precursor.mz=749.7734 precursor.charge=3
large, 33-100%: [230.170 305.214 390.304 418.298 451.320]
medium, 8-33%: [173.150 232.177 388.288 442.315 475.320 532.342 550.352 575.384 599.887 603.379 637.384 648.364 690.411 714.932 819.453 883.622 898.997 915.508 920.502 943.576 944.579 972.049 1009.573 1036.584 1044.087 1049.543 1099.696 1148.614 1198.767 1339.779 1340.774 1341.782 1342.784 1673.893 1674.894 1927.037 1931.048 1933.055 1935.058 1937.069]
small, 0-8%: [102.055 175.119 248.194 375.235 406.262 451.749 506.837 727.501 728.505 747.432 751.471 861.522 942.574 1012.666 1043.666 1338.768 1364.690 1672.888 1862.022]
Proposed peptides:
#1 [+304.2071]-IGGASETEVSEK[+304.2071]K[+304.2071] (99%)
Modified residues: a TMTpro tag on the N-terminus, a TMTpro tag on K12 and a TMTpro tag on K13
Molecular formula: C79[13C]21H170N18[15N]6O32
Calculated mass: 2246.2940 Da
Error: +2.0 ppm
Explained intensity: 52%
Bond coverage: 12 of 12
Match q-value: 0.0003
Measured neutral mass: 2246.298 Da
Peaks accounted for:
imm(E) 102.055
whole tag 305.214
a1 390.304
b1 418.298
y2^2 442.315
y1 451.320
b2 475.320
y3^2 506.837
b3 532.342
y4^2 550.352
a4 575.384
y5^2 599.887
b4 603.379
b5 690.411
y7^2 714.932
b6 819.453
y2 883.622
b12^2 898.997
y12^2 915.508
b7 920.502
y3 1012.666
b8 1049.543
y4 1099.696
b9 1148.614
y5 1198.767
b11 1364.690

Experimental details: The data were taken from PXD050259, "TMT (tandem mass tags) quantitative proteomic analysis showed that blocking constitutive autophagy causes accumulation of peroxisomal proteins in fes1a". The sample comes from Arabidopsis thaliana. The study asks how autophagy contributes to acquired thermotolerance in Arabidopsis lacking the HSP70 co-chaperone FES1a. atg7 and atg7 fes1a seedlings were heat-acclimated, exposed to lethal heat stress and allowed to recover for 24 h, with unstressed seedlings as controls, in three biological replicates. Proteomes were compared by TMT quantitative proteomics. Experimental condition: material: seedlings; medium: MS solid medium. Protease for the digest: trypsin. The instrument in this experiment was Q Exactive HF; ions were fragmented by HCD.